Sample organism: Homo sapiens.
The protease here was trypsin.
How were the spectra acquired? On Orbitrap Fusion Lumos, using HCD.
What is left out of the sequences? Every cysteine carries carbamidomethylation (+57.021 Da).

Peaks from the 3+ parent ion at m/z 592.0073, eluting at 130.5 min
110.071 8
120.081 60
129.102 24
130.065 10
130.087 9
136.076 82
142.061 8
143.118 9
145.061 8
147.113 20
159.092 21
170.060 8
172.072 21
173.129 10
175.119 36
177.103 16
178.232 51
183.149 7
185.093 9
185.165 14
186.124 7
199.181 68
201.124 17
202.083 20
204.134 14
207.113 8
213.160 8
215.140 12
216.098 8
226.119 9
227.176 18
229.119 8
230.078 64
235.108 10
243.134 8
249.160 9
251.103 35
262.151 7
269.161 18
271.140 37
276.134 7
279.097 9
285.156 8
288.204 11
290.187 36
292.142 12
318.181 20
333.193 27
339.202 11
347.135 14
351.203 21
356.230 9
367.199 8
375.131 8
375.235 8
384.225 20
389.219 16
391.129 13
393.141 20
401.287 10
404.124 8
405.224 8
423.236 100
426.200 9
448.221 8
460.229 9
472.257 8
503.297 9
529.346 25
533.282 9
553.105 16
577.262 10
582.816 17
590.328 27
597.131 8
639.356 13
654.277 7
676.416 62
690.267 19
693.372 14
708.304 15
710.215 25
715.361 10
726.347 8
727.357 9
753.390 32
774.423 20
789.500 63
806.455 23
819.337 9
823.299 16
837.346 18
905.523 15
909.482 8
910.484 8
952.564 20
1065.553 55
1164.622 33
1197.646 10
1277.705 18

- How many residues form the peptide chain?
  It contains 16 residues.

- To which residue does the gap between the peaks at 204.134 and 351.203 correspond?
  With a residue mass of 147.068, phenylalanine (F) matches the gap of 147.069.

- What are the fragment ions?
  199.18  a(2)+
120.08  immonium F
1065.55  y(9)+
271.14  GNV internal
1164.62  y(10)+
333.19  y(3)-H2O+
129.10  y(1)-H2O+
806.46  y(7)+
351.20  y(3)+
774.42  y(14)++
147.11  y(1)+
384.23  LGNV internal
1277.71  y(11)+
227.18  b(2)+
582.82  y(10)++
905.52  y(8)+
693.37  y(6)+
204.13  y(2)+
639.36  y(11)++
533.28  y(9)++
130.09  y(1)-NH3+
285.16  LGN internal
448.22  y(4)-H2O+
472.26  VLVC internal
186.12  y(2)-H2O+

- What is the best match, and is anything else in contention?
  LLGNVLVCVLARN[Deamidated]FGK (confident, 98%)